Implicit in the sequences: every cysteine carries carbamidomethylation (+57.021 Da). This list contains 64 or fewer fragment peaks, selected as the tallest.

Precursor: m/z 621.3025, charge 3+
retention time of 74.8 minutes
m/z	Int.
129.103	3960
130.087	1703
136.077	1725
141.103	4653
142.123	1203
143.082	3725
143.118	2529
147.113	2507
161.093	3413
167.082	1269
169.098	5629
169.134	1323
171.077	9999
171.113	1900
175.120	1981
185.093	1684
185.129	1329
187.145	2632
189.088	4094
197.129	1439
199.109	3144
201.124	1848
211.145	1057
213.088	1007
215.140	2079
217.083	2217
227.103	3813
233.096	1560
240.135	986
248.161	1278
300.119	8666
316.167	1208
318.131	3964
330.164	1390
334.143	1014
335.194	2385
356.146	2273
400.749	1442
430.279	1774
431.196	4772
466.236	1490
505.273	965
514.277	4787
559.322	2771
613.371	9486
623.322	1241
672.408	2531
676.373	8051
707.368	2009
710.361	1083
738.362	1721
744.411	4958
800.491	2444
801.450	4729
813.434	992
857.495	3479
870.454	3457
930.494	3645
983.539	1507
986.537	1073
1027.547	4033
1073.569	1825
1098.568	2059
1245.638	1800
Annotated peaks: y1 +K 147.113; y2 +T 248.161; y3 +S 335.194; y4 +M 466.236; y6 +PL 676.373; y7 +H 813.434; y8 +G 870.454; y9 +I 983.539; y10 +D 1098.568; y11 +F 1245.638; y11^2 623.322; y13^2 +PA 707.368; b2 +ST 189.088; b3 +E 318.131; y1-H2O 129.103; y1-NH3 130.087; b2-H2O 171.077; b3-H2O 300.119; a2 161.093; int PAF 316.167; int AFD 334.143; int PAFD 431.196
Proposed sequence: STEMPAFDIGHPLMSTK (high, 99%)
PTMs: none
Theoretical neutral mass: 1860.8750 Da
Precursor mass error: +5.7 ppm
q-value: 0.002
Protein match: Putative K(+)-stimulated pyrophosphate-energized sodium pump (ppa, Q1PZR6)
Residues: 52-68
Neutral mass: 1860.886 Da
Cleavage: one end was not made by the enzyme

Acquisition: The study's record names Candidatus Kuenenia stuttgartensis and Candidatus Brocadia sapporoensis. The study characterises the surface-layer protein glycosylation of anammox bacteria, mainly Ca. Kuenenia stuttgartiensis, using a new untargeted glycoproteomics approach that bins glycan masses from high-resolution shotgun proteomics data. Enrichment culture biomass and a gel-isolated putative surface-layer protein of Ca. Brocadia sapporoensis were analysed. Experimental condition: material: enrichment culture biomass. The proteins had been digested by trypsin. Precursors were fragmented using HCD; instrument: Q Exactive.